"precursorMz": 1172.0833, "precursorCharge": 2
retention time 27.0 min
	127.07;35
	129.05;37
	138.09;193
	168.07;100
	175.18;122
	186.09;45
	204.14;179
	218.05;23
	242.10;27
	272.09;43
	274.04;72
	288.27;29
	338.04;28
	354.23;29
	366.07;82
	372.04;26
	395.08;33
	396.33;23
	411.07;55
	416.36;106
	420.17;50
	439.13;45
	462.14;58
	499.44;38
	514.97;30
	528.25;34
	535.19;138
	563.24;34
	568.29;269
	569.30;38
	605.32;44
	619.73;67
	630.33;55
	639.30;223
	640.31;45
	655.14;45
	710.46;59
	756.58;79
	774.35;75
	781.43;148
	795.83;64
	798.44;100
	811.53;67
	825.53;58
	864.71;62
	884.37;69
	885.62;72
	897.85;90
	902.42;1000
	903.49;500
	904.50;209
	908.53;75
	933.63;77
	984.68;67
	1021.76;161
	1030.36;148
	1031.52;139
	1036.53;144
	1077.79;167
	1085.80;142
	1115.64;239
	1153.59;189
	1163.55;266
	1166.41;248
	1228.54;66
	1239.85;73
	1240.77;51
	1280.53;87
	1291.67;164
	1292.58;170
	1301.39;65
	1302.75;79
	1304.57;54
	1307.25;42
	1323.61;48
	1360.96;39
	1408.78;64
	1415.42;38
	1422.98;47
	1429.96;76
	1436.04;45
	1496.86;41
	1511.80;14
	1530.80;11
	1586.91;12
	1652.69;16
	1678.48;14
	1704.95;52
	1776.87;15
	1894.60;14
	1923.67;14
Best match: STLHEAPKAQLSPGLYDDSSAR (prob. 0.99)
Formula: C100H159N29O36
Theoretical neutral mass: 2342.1503 Da
Precursor mass error: +0.8 ppm
Intensity explained: 17%
Cleavages seen: 10 of 21
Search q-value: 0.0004
From protein: Nuclear receptor corepressor 1 (Ncor1, Q60974)
Protein positions: 1470-1491
Observed mass: 2342.152 Da
Explained peaks:
| m/z | ion |
|---|---|
| 175.18 | y1 |
| 274.04 | a3 |
| 420.17 | y4 |
| 439.13 | b4 |
| 535.19 | y5 |
| 568.29 | b5 |
| 569.30 | b5 M+1 |
| 639.30 | b6 |
| 640.31 | b6 M+1 |
| 908.53 | y8-H2O |
| 1021.76 | y19^2+ |
| 1280.53 | y12 |
| 1408.78 | y13 |
| 1530.80 | b15 |
| 1704.95 | y16 |

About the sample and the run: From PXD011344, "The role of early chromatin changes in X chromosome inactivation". Sample species: Mus musculus. Experimental condition: strain: TX1072 female embryonic stem cell line or derived clone; material: embryonic stem cell nuclear extract; extract: anti-FLAG immunoprecipitation, on-bead digest. The peptides come from proteins digested with trypsin. Acquired on Orbitrap Fusion with HCD. Fragment masses are of low resolution, good to about 0.5 m/z.